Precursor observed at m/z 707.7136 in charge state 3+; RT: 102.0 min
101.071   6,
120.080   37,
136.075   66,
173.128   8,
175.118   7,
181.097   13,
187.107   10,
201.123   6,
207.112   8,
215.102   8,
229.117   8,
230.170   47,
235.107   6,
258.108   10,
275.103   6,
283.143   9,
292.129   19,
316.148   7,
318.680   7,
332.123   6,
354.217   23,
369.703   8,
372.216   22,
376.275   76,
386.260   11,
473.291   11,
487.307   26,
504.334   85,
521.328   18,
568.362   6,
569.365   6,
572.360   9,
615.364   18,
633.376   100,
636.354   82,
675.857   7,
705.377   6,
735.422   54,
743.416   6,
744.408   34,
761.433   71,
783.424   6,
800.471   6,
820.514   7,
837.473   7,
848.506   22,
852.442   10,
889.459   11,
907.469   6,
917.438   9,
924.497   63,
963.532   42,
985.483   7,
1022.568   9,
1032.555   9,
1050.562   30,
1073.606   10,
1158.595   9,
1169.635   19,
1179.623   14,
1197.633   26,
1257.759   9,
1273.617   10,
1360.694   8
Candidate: YK[TMT6plex]DVIDSFYQEQK[TMT6plex]
P(correct): 99%
Elemental formula: C92[13C]8H151N19[15N]2O29
Backbone bonds with an ion: 11 of 12
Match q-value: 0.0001
Species: Felis catus
Precursor neutral mass: 2120.119 Da
Order taken from the database: Y1-K2
Ion assignments: 101.071: Imm-Q, 120.080: Imm-F, 136.075: Imm-Y, 187.107: int(DV-28), 201.123: int(ID-28), 207.112: int(SF-28), 215.102: int(DV), 229.117: int(ID), 230.170: intact tag, 235.107: int(SF), 258.108: int(QE), 292.129: int(YQ), 316.148: int(IDS), 318.680: b3^2, 372.216: y4-18^2, 376.275: y1, 473.291: int(K[TMT6plex]D), 487.307: y2-17, 504.334: y2, 521.328: b2, 572.360: int(K[TMT6plex]DV), 615.364: y3-18, 633.376: y3, 636.354: b3, 735.422: b4, 743.416: y4-18, 744.408: y4-17, 761.433: y4, 820.514: a5, 848.506: b5, 907.469: y5-17, 924.497: y5, 963.532: b6, 1022.568: a7, 1032.555: b7-18, 1050.562: b7, 1158.595: y7, 1169.635: a8, 1179.623: b8-18, 1197.633: b8, 1273.617: y8, 1360.694: b9

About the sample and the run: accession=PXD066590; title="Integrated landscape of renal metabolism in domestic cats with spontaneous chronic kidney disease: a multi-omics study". The biological source of the sample is Felis catus. The sample: material: kidney cortex. The protease here was trypsin. Acquisition instrument: Orbitrap Fusion Lumos.